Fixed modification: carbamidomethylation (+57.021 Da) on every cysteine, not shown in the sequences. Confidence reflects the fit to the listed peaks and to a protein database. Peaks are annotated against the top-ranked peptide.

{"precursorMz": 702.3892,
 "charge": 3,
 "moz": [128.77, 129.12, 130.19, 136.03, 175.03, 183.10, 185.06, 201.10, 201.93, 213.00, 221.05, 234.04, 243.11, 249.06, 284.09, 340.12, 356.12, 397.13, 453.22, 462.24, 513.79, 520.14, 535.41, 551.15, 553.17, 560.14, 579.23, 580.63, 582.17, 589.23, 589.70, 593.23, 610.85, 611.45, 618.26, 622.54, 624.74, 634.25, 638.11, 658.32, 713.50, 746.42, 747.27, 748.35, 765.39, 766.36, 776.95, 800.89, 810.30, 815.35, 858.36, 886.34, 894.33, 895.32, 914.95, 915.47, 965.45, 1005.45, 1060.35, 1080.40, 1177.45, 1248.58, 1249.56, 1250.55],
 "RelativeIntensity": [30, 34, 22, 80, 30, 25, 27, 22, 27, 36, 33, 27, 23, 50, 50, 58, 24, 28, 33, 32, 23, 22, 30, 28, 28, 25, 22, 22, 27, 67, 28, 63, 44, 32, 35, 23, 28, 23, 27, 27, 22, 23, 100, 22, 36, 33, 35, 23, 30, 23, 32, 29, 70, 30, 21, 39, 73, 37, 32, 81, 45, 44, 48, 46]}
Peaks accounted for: 234.04: y_2, 397.13: y_3, 593.23: y_5, 1248.58: y_11, 810.30: y_14 2+, 915.47: y_16 2+, 462.24: b_12 3+, 129.12: y_1-H2O, 800.89: y_14-H2O 2+, 356.12: b_3-H2O, 624.74: y_11 2+ or b_16 3+, 136.03: imm Y
Candidate peptides:
1. YIPLEIKPTEAKEPVYSK	very likely
PTMs: none | Elemental formula: C99H157N21O29 | Calculated monoisotopic mass: 2104.1456 Da | Intensity explained: 20% | Backbone bonds with an ion: 7 of 17 | Protein match: Peptidyl-prolyl cis-trans isomerase (Tery_0511, Q118V8) | Location: 143-160 | Taxon: Trichodesmium erythraeum | Order taken from the database: Y1-I2, P3-L4, E5-K7, P8-K12, P14-V15, S17-K18

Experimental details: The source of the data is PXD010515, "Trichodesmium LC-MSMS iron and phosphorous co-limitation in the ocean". Derived from Trichodesmium erythraeum IMS101. The sample: strain: IMS101. The proteins had been digested by trypsin. Instrument for these spectra: Orbitrap Fusion. The fragment scans are low resolution (about ±0.5 m/z).